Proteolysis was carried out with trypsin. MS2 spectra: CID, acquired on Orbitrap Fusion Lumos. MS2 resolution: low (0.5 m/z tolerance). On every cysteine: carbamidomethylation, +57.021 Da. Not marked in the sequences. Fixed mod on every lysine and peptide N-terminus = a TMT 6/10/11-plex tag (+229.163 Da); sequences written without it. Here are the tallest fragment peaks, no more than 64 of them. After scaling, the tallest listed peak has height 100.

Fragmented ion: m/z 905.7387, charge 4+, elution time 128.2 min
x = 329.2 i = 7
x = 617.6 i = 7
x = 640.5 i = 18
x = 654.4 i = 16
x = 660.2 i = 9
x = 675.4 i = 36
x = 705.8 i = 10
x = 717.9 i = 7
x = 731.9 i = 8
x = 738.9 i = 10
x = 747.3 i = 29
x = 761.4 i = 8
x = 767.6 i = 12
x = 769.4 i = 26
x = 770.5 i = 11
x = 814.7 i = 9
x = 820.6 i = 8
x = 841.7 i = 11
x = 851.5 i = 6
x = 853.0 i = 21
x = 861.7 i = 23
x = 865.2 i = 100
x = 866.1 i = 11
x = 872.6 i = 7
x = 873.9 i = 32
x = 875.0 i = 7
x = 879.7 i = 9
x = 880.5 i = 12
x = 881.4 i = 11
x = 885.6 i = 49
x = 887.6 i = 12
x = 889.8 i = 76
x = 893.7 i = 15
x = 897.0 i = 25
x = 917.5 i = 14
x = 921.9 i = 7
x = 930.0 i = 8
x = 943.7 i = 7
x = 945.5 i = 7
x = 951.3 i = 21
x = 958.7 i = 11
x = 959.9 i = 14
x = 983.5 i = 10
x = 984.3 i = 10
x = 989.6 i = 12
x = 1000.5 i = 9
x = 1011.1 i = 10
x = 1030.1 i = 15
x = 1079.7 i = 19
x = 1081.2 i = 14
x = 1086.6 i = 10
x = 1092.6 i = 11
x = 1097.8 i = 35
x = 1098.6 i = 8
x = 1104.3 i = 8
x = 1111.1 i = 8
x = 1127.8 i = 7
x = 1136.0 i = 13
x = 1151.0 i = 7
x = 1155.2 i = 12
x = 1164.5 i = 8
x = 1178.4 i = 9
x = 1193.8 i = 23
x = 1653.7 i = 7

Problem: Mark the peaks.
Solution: 660.2: y6 | 747.3: y7 | 917.5: y9 | 1178.4: y11 | 851.5: y16++ | 1030.1: y17++ | 1136.0: y19++ | 1193.8: y20++ | 989.6: y25+++ | 329.2: b1 | 654.4: b4 | 769.4: b5 | 983.5: b7 | 1097.8: b8 | 675.4: b10++ | 731.9: b11++ | 738.9: b16+++ | 853.0: b19+++ | 958.7: b22+++ | 873.9: y22-H2O+++ | 951.3: y24+++ or b13-H2O++ | 1079.7: y18++ or b8-H2O | 770.5: b5 isotope

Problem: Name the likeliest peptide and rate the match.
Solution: VPLDDLTNHDIVKPVVNNNM(ox)GISSGINNR
Reliability: 99%

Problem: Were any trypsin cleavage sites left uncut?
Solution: It has none.